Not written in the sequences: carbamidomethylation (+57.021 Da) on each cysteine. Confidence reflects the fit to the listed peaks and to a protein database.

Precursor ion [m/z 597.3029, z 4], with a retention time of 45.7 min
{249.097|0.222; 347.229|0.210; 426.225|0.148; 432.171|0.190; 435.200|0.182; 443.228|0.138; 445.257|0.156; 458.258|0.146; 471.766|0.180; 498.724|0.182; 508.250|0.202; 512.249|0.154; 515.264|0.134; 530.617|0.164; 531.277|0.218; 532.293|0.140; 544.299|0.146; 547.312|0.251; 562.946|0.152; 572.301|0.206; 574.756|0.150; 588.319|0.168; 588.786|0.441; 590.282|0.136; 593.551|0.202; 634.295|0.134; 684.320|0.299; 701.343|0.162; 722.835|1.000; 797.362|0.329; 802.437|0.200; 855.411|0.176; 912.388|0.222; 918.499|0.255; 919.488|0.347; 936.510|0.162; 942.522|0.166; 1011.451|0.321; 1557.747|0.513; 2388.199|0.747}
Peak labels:
458.258,internal SLEK
471.766,b9^2+
508.250,y4
530.617,b15^3+
572.301,b6
574.756,y10^2+
684.320,b7-17
701.343,b7
722.835,y13^2+
797.362,y7
912.388,y8
942.522,b9
1011.451,y9
1557.747,y14
Peptide: KADGSLEKLPAQHVDTGMGFER
Est. probability: 0.90
Formula: C102H164N30O34S
Mass error: +3.3 ppm
Intensity explained: 42%
Bonds covered: 9 of 21
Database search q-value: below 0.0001
Source protein: Alanine--tRNA ligase (alaS, A5FIP9)
Location: 220-241
Species: Flavobacterium johnsoniae
Measured neutral mass: 2385.182 Da
Stretches of unproven order: K1-L6, P10-Q12, T16-M18, G19-R22

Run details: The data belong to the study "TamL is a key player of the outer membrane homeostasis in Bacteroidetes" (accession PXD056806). The biological source of the sample is Flavobacterium johnsoniae. Sample conditions: medium: CYE medium. Proteins were proteolysed with trypsin. The measurements were made on timsTOF Pro.